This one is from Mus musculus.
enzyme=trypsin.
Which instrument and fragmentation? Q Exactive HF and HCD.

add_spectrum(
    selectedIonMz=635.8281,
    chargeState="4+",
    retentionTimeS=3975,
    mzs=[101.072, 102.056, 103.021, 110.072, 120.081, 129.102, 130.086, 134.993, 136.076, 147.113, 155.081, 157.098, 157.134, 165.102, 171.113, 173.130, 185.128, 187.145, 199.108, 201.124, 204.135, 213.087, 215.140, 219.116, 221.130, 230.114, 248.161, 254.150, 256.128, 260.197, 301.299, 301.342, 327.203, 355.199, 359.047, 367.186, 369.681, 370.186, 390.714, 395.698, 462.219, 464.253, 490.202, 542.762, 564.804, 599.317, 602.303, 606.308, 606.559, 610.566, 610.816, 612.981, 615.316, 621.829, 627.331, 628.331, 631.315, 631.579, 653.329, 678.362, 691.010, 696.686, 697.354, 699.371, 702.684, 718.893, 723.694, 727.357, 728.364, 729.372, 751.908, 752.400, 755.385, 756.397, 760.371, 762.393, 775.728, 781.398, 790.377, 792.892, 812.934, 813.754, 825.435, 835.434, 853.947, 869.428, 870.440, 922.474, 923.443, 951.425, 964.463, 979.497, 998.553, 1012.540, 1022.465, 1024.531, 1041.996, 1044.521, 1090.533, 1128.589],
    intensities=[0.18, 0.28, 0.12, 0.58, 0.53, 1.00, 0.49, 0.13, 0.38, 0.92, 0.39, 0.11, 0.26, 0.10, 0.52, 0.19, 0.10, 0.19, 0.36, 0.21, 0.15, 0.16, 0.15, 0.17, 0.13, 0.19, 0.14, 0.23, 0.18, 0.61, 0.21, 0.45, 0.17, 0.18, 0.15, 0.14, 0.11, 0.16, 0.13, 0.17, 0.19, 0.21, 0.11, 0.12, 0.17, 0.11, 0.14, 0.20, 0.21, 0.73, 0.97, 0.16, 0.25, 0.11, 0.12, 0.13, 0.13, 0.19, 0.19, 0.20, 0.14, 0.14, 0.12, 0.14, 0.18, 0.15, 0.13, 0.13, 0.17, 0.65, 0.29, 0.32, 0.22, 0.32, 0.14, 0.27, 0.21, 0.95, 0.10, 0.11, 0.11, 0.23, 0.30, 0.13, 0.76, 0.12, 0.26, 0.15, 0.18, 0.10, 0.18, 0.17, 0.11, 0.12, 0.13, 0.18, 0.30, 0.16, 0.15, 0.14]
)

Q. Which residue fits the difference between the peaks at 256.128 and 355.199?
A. Gap 99.071: valine (V), residue mass 99.068.

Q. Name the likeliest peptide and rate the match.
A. TPGVVENHGFFLNPSRSSPQEIK
Posterior probability: 0.99
Next best: none

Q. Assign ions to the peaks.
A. 101.072 Q immonium | 102.056 E immonium | 110.072 H immonium | 120.081 F immonium | 129.102 y1-H2O | 130.086 y1-NH3 | 147.113 y1 | 155.081 int PG | 157.098 int GV | 171.113 a2 | 199.108 b2 | 254.150 int PGV | 256.128 b3 | 260.197 y2 | 327.203 a4 | 355.199 b4 | 464.253 y8-NH3++ | 564.804 y10++ | 610.566 y22++++ | 610.816 y22++++ iso1 | 615.316 y16+++ | 621.829 y11++ | 631.315 p-H2O++++ | 631.579 p-NH3++++ | 653.329 y17+++ | 678.362 y12++ | 697.354 b7 | 729.372 y19+++ | 751.908 y13++ | 755.385 b14++ | 762.393 y20+++ | 781.398 y21+++ | 790.377 b15-NH3++ | 813.754 y22+++ | 825.435 y14++ | 853.947 y15++ | 922.474 y16++ | 979.497 y17++ | 1128.589 y10